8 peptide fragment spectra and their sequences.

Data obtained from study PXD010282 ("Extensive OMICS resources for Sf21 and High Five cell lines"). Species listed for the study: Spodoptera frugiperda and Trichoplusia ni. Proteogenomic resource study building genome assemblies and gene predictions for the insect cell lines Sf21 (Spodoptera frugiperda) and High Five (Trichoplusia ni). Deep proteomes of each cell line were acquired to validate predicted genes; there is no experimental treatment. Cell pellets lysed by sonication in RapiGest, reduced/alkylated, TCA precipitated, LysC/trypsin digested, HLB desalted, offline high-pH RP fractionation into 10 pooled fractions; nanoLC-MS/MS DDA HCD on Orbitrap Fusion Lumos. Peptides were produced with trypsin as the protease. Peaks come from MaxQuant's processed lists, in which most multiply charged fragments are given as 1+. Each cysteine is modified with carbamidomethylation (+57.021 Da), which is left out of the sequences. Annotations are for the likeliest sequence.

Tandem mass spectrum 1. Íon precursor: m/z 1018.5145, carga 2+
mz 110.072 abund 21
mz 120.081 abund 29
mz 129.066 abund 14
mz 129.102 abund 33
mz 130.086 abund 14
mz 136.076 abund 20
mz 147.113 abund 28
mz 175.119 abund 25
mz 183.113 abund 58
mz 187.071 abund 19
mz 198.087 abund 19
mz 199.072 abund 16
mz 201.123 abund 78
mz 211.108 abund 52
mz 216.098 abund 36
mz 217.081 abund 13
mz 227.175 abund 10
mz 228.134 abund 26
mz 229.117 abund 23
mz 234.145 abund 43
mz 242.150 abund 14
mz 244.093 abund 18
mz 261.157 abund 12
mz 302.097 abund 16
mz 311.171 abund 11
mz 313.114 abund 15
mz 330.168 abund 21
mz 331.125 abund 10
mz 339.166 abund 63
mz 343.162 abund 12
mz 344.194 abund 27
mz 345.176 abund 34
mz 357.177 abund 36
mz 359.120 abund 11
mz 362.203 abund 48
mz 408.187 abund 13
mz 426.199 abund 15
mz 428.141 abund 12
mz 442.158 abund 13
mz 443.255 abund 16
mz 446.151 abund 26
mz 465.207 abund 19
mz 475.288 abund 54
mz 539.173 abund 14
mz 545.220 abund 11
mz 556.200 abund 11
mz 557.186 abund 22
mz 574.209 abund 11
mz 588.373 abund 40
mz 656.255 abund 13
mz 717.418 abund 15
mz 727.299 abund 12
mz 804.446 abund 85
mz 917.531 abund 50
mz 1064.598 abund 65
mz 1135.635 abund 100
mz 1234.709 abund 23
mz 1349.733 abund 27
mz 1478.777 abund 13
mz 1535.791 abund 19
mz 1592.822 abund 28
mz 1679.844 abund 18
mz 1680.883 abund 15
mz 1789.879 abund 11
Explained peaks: [(147.113, "y(1) +K"), (234.145, "y(2) +S"), (362.203, "y(3) +Q"), (475.288, "y(4) +L"), (588.373, "y(5) +L"), (717.418, "y(6) +E"), (804.446, "y(7) +S"), (917.531, "y(8) +L"), (1064.598, "y(9) +F"), (1135.635, "y(10) +A"), (1234.709, "y(11) +V"), (1349.733, "y(12) +D"), (1478.777, "y(13) +E"), (1535.791, "y(14) +G"), (1592.822, "y(15) +G"), (1679.844, "y(16) +S"), (229.117, "b(2) +EV"), (357.177, "b(3) +Q"), (129.102, "y(1)-H2O"), (130.086, "y(1)-NH3"), (344.194, "y(3)-H2O"), (345.176, "y(3)-NH3"), (1789.879, "y(17)-H2O"), (211.108, "b(2)-H2O"), (339.166, "b(3)-H2O"), (426.199, "b(4)-H2O"), (201.123, "a(2)"), (187.071, "internal-GE"), (198.087, "internal-QS-H2O"), (199.072, "internal-SE-H2O"), (216.098, "internal-QS"), (217.081, "internal-SE"), (227.175, "internal-LL"), (228.134, "internal-VQ"), (242.150, "internal-LQ"), (244.093, "internal-GGE"), (261.157, "internal-FL"), (302.097, "internal-GED"), (330.168, "internal-LSE"), (331.125, "internal-SGGE"), (359.120, "internal-GGED"), (120.081, "imm(F)")]
Possible peptides:
#1 EVQSGGEDVAFLSELLQSK - confident
Elemental formula: C88H142N22O33 | Bonds covered: 17 of 18

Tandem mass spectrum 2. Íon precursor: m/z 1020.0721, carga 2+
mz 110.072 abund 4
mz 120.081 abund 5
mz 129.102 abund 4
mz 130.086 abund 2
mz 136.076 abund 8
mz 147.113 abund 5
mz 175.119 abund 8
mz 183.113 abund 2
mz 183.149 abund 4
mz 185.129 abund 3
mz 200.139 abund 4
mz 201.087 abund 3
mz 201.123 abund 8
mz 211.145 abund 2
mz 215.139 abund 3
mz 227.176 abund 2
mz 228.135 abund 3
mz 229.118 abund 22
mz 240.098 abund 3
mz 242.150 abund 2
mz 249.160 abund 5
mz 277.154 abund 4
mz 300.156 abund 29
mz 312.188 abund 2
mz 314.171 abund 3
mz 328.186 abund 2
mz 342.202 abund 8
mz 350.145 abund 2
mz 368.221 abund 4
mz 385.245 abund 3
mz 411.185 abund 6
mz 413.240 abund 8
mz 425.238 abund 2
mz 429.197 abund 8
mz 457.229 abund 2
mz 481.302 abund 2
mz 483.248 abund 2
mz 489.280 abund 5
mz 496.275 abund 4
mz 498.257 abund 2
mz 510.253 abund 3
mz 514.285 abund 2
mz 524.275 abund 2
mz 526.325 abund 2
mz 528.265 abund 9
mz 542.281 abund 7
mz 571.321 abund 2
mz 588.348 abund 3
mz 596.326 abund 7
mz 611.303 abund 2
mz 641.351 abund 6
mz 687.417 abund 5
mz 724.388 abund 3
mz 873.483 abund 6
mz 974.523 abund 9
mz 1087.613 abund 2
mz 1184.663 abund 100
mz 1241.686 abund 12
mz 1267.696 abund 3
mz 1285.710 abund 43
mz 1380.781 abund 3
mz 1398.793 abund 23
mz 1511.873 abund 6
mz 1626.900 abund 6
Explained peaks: [(175.119, "y(1) +R"), (489.280, "y(5)"), (588.348, "y(6) +V"), (687.417, "y(7) +V"), (873.483, "y(9) +GE"), (974.523, "y(10) +T"), (1087.613, "y(11) +I"), (1184.663, "y(12) +P"), (1285.710, "y(13) +T"), (1398.793, "y(14) +L"), (1511.873, "y(15) +L"), (1626.900, "y(16) +D"), (229.118, "b(2) +VE"), (300.156, "b(3) +A"), (413.240, "b(4) +L"), (528.265, "b(5) +D"), (641.351, "b(6) +L"), (571.321, "y(6)-NH3"), (1267.696, "y(13)-H2O"), (1380.781, "y(14)-H2O"), (510.253, "b(5)-H2O"), (201.123, "a(2)"), (385.245, "a(4)"), (183.149, "internal-PI-CO"), (185.129, "internal-AL"), (201.087, "internal-EA"), (211.145, "internal-PI"), (215.139, "internal-LT"), (227.176, "internal-LL"), (314.171, "internal-EAL"), (328.186, "internal-EVV"), (342.202, "internal-LDL"), (429.197, "internal-EALD"), (498.257, "internal-PITGE")]
Possible peptides:
#1 VEALDLLTPITGEVVGGSLR - confident
Elemental formula: C90H155N23O30 | Bonds covered: 14 of 19

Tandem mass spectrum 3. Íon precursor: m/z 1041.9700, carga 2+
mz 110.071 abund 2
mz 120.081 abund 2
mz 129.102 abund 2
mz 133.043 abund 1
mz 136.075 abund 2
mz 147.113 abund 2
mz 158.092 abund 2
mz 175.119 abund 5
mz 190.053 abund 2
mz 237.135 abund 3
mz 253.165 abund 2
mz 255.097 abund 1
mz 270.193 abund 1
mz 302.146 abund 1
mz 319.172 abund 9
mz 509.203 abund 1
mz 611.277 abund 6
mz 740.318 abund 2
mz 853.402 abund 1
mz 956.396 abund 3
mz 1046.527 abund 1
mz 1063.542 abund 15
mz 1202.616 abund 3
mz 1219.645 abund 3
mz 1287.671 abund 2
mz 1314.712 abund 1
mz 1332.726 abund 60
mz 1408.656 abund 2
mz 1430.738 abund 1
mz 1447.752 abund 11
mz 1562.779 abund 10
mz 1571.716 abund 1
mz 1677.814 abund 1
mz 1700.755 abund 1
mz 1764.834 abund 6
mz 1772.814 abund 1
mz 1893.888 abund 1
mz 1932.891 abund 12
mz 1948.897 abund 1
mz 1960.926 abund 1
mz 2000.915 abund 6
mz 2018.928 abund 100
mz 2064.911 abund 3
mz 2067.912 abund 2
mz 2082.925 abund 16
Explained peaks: [(175.119, "y(1) +R"), (319.172, "y(3) +GS"), (611.277, "y(5) +YE"), (740.318, "y(6) +E"), (853.402, "y(7) +I"), (1063.542, "y(9) +PL"), (1219.645, "y(10) +R"), (1332.726, "y(11) +I"), (1447.752, "y(12) +D"), (1562.779, "y(13) +D"), (1677.814, "y(14) +D"), (1764.834, "y(15) +S"), (1893.888, "y(16) +E"), (190.053, "b(1) +[Acetyl]-M[Oxidation]"), (158.092, "y(1)-NH3"), (302.146, "y(3)-NH3"), (1202.616, "y(10)-NH3"), (1314.712, "y(11)-H2O"), (1430.738, "y(12)-NH3"), (255.097, "b(2)-CH4SO"), (956.396, "b(8)-CH4SO"), (1408.656, "b(12)-CH4SO"), (1571.716, "b(13)-CH4SO"), (1700.755, "b(14)-CH4SO"), (2082.925, "parent"), (270.193, "internal-IR"), (136.075, "imm(Y)")]
Possible peptides:
#1 [Acetyl]-M[Oxidation]ESDDDIRPLIEYEGSR - confident
Elemental formula: C86H135N23O35S | Bonds covered: 13 of 16 | From protein: Cation-transporting ATPase (LOC118280703, A0A9R0DY98)

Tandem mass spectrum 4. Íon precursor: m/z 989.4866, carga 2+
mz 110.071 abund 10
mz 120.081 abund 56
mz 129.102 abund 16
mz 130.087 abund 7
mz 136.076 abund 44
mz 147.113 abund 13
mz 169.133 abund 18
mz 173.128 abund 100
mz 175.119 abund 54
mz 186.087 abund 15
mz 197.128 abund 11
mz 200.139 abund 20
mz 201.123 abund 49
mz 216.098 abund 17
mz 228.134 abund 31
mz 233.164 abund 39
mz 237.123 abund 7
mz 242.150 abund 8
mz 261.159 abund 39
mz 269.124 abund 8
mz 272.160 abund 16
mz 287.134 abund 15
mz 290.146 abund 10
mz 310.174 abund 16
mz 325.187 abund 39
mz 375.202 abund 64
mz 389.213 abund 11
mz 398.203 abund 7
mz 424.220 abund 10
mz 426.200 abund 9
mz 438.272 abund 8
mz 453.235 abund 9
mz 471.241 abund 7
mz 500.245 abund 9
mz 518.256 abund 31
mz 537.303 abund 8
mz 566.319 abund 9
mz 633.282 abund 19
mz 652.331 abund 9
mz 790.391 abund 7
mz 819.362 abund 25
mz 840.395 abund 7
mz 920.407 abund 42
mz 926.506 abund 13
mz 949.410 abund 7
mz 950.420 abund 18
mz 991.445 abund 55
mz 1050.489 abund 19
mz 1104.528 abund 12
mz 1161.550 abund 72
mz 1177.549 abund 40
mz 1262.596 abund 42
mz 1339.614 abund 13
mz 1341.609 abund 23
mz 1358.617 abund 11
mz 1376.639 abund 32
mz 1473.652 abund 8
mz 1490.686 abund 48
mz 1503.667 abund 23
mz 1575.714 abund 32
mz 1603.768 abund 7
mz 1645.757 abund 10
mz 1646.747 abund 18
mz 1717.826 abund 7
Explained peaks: [(175.119, "y(1) +R"), (290.146, "y(2) +D"), (389.213, "y(3) +V"), (518.256, "y(4) +E"), (633.282, "y(5) +D"), (819.362, "y(6) +W"), (920.407, "y(7) +T"), (991.445, "y(8) +A"), (1104.528, "y(9) +L"), (1161.550, "y(10) +G"), (1262.596, "y(11) +T"), (1376.639, "y(12) +N"), (1490.686, "y(13) +N"), (1603.768, "y(14) +L"), (261.159, "b(2) +FL"), (375.202, "b(3) +N"), (500.245, "y(4)-H2O"), (1473.652, "y(13)-NH3"), (233.164, "a(2)"), (200.139, "internal-LN-CO"), (216.098, "internal-NT"), (228.134, "internal-LN"), (242.150, "internal-GLA"), (272.160, "internal-TGL"), (120.081, "imm(F)")]
Possible peptides:
#1 FLNLNNTGLATWDEVDR - confident
Elemental formula: C87H132N24O29 | Bonds covered: 15 of 16 | From protein: Tubulin-specific chaperone cofactor E-like protein isoform X1 (LOC118267462, A0A9R0D240)

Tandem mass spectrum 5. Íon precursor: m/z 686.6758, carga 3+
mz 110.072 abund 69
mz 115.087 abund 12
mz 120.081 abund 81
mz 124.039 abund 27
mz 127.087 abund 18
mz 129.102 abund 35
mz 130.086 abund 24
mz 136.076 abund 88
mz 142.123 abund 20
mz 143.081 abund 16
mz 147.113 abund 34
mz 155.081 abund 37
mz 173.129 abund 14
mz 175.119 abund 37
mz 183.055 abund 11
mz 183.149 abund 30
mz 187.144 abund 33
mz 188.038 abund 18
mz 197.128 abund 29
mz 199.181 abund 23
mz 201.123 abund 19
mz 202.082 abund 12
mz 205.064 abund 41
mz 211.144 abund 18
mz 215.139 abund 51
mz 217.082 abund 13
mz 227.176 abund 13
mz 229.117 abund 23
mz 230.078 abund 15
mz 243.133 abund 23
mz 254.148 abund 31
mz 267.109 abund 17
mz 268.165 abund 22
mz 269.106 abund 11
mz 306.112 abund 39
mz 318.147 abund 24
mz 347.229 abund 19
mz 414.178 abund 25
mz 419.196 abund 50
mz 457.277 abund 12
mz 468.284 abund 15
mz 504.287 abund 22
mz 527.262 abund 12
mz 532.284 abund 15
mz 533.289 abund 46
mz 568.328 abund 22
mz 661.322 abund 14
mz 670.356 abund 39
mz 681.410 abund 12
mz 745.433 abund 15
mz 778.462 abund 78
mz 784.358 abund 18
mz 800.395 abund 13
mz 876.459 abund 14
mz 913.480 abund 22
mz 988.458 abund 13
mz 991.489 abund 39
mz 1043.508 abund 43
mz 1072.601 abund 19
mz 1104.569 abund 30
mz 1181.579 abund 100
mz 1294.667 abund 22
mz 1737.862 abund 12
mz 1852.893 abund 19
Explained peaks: [(175.119, "y(1) +R"), (568.328, "y(4) +FFV"), (681.410, "y(5) +L"), (778.462, "y(6) +P"), (267.109, "b(2) +EH"), (414.178, "b(3) +F"), (527.262, "b(4) +I"), (784.358, "b(6) +QE"), (988.458, "b(8) +FG"), (110.072, "imm(H)"), (120.081, "imm(F)"), (136.076, "imm(Y)")]
Possible peptides:
#1 EHFIQEFGYEPLFFVR - confident
Elemental formula: C101H136N22O25 | Bonds covered: 9 of 15

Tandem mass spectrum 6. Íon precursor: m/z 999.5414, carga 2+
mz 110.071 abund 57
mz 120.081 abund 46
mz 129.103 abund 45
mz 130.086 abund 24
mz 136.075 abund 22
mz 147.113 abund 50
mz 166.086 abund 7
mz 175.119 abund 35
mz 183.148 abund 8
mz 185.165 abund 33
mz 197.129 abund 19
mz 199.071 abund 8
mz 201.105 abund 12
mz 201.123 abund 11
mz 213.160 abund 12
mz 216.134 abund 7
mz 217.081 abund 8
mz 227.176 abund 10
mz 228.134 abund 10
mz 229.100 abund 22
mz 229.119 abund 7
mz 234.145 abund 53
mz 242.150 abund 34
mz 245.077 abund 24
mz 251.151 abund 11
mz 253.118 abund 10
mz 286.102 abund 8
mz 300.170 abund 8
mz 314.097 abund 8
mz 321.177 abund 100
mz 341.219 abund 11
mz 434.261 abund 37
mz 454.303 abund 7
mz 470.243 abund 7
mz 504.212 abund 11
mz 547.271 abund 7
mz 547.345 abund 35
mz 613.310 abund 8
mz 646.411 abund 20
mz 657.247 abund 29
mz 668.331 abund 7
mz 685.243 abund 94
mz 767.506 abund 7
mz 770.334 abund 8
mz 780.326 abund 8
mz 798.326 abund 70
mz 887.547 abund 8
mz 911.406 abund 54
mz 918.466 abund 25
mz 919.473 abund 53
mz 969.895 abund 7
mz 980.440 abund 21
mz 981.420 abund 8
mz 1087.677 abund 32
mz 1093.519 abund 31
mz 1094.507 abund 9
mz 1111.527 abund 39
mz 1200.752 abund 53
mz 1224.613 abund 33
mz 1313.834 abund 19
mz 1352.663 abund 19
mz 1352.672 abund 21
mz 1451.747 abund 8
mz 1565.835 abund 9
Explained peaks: [(147.113, "y(1) +K"), (234.145, "y(2) +S"), (321.177, "y(3) +S"), (434.261, "y(4) +I"), (547.345, "y(5) +L"), (646.411, "y(6) +V"), (1087.677, "y(10)"), (1200.752, "y(11) +L"), (1313.834, "y(12) +L"), (245.077, "b(2) +DE"), (685.243, "b(6)"), (798.326, "b(7) +L"), (911.406, "b(8) +L"), (1111.527, "b(10) +SI"), (1224.613, "b(11) +L"), (1352.672, "b(12) +Q"), (1451.747, "b(13) +V"), (129.103, "y(1)-H2O"), (130.086, "y(1)-NH3"), (216.134, "y(2)-H2O"), (314.097, "b(3)-H2O"), (980.440, "b(9)-H2O"), (1093.519, "b(10)-H2O"), (668.331, "b(12)-NH3^2"), (217.081, "a(2)"), (657.247, "a(6)"), (770.334, "a(7)"), (185.165, "internal-VL-CO"), (201.123, "internal-LS"), (213.160, "internal-VL"), (227.176, "internal-LL"), (228.134, "internal-QV"), (242.150, "internal-LQ"), (251.151, "internal-HL"), (341.219, "internal-LQV"), (454.303, "internal-ILQV"), (110.071, "imm(H)")]
Possible peptides:
#1 DESSEHLLSILQVLISSK - confident
Elemental formula: C87H148N22O31 | Bonds covered: 12 of 17

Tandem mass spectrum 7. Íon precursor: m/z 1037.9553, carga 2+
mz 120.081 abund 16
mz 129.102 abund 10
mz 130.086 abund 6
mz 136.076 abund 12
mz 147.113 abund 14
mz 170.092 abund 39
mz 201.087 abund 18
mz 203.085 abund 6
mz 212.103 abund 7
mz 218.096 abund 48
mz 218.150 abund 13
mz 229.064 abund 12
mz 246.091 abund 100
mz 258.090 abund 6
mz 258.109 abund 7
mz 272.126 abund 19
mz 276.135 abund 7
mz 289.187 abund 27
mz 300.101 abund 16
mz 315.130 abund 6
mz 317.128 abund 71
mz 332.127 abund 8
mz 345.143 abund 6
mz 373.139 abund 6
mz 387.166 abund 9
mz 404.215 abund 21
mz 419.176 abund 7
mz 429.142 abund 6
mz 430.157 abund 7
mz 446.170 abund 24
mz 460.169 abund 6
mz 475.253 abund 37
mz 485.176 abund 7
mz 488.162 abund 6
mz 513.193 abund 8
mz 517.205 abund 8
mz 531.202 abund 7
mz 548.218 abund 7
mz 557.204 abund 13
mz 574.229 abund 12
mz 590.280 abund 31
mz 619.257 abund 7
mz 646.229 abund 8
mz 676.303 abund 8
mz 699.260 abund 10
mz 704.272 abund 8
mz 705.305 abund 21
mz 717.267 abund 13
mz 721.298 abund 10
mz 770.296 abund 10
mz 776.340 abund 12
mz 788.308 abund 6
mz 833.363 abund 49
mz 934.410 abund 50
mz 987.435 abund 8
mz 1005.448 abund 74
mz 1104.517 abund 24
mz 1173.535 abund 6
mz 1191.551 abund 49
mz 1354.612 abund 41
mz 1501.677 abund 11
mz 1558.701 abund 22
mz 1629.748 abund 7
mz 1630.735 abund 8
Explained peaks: [(147.113, "y(1) +K"), (218.150, "y(2) +A"), (289.187, "y(3) +A"), (404.215, "y(4) +D"), (475.253, "y(5) +A"), (590.280, "y(6) +D"), (705.305, "y(7) +D"), (776.340, "y(8) +A"), (833.363, "y(9) +G"), (934.410, "y(10) +T"), (1005.448, "y(11) +A"), (1104.517, "y(12) +V"), (1191.551, "y(13) +S"), (1354.612, "y(14) +Y"), (1501.677, "y(15) +F"), (1558.701, "y(16) +G"), (1629.748, "y(17) +A"), (246.091, "b(2) +NM"), (317.128, "b(3) +A"), (446.170, "b(4) +E"), (517.205, "b(5) +A"), (574.229, "b(6) +G"), (721.298, "b(7) +F"), (129.102, "y(1)-H2O"), (130.086, "y(1)-NH3"), (987.435, "y(11)-H2O"), (1173.535, "y(13)-H2O"), (229.064, "b(2)-NH3"), (300.101, "b(3)-NH3"), (429.142, "b(4)-NH3"), (557.204, "b(6)-NH3"), (704.272, "b(7)-NH3"), (218.096, "a(2)"), (201.087, "internal-AE"), (203.085, "internal-MA"), (258.109, "internal-EAG"), (272.126, "internal-AEA"), (276.135, "internal-AGF"), (332.127, "internal-MAE"), (345.143, "internal-TGAD"), (120.081, "imm(F)"), (136.076, "imm(Y)")]
Possible peptides:
#1 NMAEAGFYSVATGADDADAAK - confident
Elemental formula: C87H131N23O34S | Bonds covered: 19 of 20 | From protein: Baculoviral IAP repeat-containing protein 5 (LOC118264778, A0A2H1V1N5)

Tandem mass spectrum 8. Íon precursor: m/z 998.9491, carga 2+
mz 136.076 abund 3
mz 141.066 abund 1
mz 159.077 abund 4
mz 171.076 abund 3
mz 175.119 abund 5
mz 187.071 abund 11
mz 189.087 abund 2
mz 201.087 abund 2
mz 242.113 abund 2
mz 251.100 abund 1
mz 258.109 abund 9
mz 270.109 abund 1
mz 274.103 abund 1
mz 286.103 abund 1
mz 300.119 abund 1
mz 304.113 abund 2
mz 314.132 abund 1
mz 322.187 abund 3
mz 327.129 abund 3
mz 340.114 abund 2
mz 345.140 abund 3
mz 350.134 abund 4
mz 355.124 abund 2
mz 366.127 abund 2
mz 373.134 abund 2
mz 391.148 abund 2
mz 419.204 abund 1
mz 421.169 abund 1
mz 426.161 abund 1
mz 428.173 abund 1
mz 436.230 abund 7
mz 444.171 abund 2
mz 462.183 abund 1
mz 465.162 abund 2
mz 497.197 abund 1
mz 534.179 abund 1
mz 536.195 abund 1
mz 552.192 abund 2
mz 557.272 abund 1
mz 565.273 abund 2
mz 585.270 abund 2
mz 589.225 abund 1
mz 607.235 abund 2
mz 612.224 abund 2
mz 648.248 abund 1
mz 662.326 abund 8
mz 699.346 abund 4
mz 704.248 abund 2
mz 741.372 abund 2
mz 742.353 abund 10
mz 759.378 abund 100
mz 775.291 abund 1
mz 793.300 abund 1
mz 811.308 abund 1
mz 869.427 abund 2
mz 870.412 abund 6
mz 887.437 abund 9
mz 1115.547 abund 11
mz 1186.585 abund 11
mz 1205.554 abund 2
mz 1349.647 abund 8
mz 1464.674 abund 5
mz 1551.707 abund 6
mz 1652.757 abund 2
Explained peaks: [(175.119, "y(1) +R"), (322.187, "y(2) +F"), (436.230, "y(3) +N"), (565.273, "y(4) +E"), (662.326, "y(5) +P"), (759.378, "y(6) +P"), (887.437, "y(7) +Q"), (1115.547, "y(9) +DL"), (1186.585, "y(10) +A"), (1349.647, "y(11) +Y"), (1464.674, "y(12) +D"), (1551.707, "y(13) +S"), (1652.757, "y(14) +T"), (187.071, "b(2) +GE"), (258.109, "b(3) +A"), (345.140, "b(4) +S"), (648.248, "b(7) +TSD"), (811.308, "b(8) +Y"), (419.204, "y(3)-NH3"), (741.372, "y(6)-H2O"), (742.353, "y(6)-NH3"), (869.427, "y(7)-H2O"), (327.129, "b(4)-H2O"), (428.173, "b(5)-H2O"), (793.300, "b(8)-H2O"), (159.077, "a(2)"), (171.076, "internal-ST-H2O"), (189.087, "internal-ST"), (201.087, "internal-EA"), (286.103, "internal-TSD-H2O"), (304.113, "internal-TSD"), (350.134, "internal-DYA"), (366.127, "internal-SDY"), (391.148, "internal-STSD"), (465.162, "internal-DYAD"), (585.270, "internal-PPENF"), (136.076, "imm(Y)")]
Possible peptides:
#1 GEASTSDYADLQPPENFR - confident
Elemental formula: C85H125N23O33 | Bonds covered: 15 of 17 | From protein: NFX1-type zinc finger-containing protein 1 isoform X1 (LOC118268862, A0A9R0EJV6)